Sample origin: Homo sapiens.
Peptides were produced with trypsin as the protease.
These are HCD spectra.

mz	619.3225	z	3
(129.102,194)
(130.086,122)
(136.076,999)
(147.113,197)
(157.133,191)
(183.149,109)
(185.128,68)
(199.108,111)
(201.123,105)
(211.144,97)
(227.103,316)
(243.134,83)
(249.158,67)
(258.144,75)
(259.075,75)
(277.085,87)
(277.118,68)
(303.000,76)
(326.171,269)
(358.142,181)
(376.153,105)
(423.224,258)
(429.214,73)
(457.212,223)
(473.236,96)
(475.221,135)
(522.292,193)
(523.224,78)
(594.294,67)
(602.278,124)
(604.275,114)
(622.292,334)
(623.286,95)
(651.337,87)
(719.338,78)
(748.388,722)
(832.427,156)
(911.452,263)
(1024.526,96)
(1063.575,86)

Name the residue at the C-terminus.
K, that is, lysine.

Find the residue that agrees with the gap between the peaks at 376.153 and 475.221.
A residue mass of 99.068, that of valine (V), matches the observed gap of 99.068.

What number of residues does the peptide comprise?
Peptide length = 15 residues.

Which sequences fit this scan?
EM(+15.99)VVFPLLYPEVFEK (near certain)

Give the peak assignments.
129.102: y1-H2O | 130.086: y1-NH3 | 136.076: imm(Y) | 147.113: y1 | 183.149: PL-CO internal | 199.108: PE-CO internal | 211.144: PL internal | 227.103: PE internal | 258.144: y2-H2O | 259.075: b2-H2O | 277.085: b2 | 277.118: FE internal | 326.171: y5 2+ | 358.142: b3-H2O | 376.153: b3 | 423.224: y3 | 457.212: b4-H2O | 473.236: PEVF internal | 475.221: b4 | 522.292: y4 | 594.294: a5 | 602.278: PEVFE internal | 604.275: b5-H2O | 622.292: b5 | 651.337: y5 | 719.338: b6 | 748.388: y6 | 832.427: b7 | 911.452: y7 | 1024.526: y8